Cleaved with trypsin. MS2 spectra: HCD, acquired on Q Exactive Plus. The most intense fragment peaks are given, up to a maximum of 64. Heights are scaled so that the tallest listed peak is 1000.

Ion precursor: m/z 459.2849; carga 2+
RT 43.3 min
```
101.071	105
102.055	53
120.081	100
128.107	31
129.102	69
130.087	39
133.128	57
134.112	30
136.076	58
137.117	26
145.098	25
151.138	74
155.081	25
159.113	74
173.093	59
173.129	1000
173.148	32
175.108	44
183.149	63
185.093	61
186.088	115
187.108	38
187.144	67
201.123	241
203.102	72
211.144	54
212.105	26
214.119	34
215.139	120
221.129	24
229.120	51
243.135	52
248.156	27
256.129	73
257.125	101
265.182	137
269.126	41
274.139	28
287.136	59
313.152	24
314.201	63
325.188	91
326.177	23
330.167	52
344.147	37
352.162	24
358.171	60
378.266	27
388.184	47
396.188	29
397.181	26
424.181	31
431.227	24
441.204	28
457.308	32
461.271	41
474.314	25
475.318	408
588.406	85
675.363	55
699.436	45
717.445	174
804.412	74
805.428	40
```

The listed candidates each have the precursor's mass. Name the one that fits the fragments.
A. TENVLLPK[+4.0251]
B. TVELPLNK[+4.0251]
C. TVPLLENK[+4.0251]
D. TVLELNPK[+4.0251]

B: TVELPLNK[+4.0251]. The b and y ions that match come to 1 for A, 8 for B, 4 for C and 5 for D.

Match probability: 0.99
Assignments: 102.06 Imm-E, 133.13 y1-H2O, 134.11 y1-NH3, 151.14 y1, 173.13 a2, 183.15 int(LP-CO), 201.12 b2, 211.14 int(LP), 215.14 int(EL-CO), 229.12 int(VE), 243.14 int(EL), 248.16 y2-NH3, 265.18 y2, 325.19 int(PLN), 330.17 b3, 378.27 y3, 457.31 y4-H2O, 475.32 y4, 588.41 y5, 699.44 y6-H2O, 717.45 y6